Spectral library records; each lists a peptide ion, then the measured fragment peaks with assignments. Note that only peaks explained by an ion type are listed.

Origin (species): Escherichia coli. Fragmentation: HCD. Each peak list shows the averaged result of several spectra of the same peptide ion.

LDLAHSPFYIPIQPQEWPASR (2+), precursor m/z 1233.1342
1. 175.12 ... 12 = y1
2. 430.24 ... 18 = y4
3. 522.31 ... 15 = a5
4. 550.30 ... 23 = b5
5. 609.34 ... 12 = a6
6. 616.32 ... 12 = y5
7. 619.31 ... 10 = b6-H2O
8. 637.33 ... 56 = b6
9. 970.48 ... 31 = y8
10. 1018.01 ... 9 = y17-H2O++
11. 1044.51 ... 18 = b9
12. 1098.54 ... 9 = y9
13. 1139.59 ... 9 = b10-H2O
14. 1157.60 ... 28 = b10
15. 1224.12 ... 15 = precursor-H2O++
16. 1308.67 ... 100 = y11
17. 1421.76 ... 17 = y12
18. 1422.74 ... 10 = y12 isotope
19. 1584.81 ... 10 = y13
20. 1828.95 ... 74 = y15
21. 1915.98 ... 31 = y16
Probability: 99%